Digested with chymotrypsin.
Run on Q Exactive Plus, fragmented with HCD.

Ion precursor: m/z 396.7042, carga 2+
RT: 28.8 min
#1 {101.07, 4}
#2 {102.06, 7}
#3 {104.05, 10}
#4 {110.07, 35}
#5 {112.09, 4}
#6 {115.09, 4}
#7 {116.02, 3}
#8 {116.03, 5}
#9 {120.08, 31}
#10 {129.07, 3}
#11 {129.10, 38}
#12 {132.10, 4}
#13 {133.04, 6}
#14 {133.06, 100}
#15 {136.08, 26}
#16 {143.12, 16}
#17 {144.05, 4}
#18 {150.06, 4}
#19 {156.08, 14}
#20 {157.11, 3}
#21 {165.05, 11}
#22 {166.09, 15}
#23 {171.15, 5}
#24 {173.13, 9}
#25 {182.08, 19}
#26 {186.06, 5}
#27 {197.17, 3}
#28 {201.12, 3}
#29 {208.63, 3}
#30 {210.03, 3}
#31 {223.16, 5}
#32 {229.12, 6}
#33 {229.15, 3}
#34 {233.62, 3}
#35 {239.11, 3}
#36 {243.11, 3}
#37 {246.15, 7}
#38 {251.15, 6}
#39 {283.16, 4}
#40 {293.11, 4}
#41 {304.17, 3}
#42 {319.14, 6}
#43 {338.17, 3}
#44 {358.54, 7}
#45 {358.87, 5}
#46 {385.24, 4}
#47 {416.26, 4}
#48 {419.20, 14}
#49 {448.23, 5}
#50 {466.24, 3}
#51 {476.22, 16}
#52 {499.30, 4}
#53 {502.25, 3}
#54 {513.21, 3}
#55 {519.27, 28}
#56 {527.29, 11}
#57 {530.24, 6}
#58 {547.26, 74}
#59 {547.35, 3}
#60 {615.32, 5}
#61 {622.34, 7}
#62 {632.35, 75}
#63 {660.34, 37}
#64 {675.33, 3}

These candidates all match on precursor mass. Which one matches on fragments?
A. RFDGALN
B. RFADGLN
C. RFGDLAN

Option A.

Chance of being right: 0.99
What each peak is: {"133.06": "y1", "632.35": "a6", "547.26": "b5", "660.34": "b6", "120.08": "imm F", "519.27": "a5", "476.22": "b4", "419.20": "b3", "246.15": "y2", "530.24": "b5-17", "229.12": "y2-17", "448.23": "a4", "116.03": "y1-17", "112.09": "imm R-17", "304.17": "b2"}